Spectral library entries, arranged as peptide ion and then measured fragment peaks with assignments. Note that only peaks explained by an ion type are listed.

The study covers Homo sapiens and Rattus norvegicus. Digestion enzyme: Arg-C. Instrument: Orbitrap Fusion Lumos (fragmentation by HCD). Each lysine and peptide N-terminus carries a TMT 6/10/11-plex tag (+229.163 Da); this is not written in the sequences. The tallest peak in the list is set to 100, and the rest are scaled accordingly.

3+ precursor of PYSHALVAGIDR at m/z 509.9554
110.071 (int. 100) "imm H", 577.321 (int. 95) "b3", 357.693 (int. 75) "b4++", 393.213 (int. 70) "b5++", 630.359 (int. 60) "y6"
531.291 (int. 59) "y5", 743.445 (int. 46) "y7", 175.118 (int. 43) "y1", 490.289 (int. 33) "b2", 230.170 (int. 31) "tag ion"
814.482 (int. 28) "y8", 449.755 (int. 27) "b6++", 460.253 (int. 26) "y4", 559.310 (int. 20) "b3-H2O", 348.687 (int. 17) "b4-H2O++"
549.323 (int. 16) "a3", 714.384 (int. 14) "b4", 273.120 (int. 12) "y2-NH3", 462.293 (int. 12) "a2", 499.286 (int. 11) "b7++"
158.091 (int. 9) "y1-NH3", 686.384 (int. 9) "a4", 228.136 (int. 6) "VAG internal", 357.180 (int. 6) "AGID internal", 112.087 (int. 6) "imm R-NH3"
Confidence: secure

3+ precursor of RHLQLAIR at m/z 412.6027
110.071 (int. 100) "imm H", 175.118 (int. 81) "y1", 230.170 (int. 75) "tag ion", 506.306 (int. 44) "b2-NH3", 474.804 (int. 35) "b6++"
382.744 (int. 32) "b4++", 472.319 (int. 29) "y4", 600.385 (int. 24) "y5", 158.092 (int. 20) "y1-NH3", 406.924 (int. 18) "precursor-NH3+++"
386.265 (int. 18) "b1", 583.356 (int. 18) "y5-NH3", 359.233 (int. 16) "y3", 713.458 (int. 14) "y6", 112.087 (int. 11) "imm R-NH3"
Confidence: secure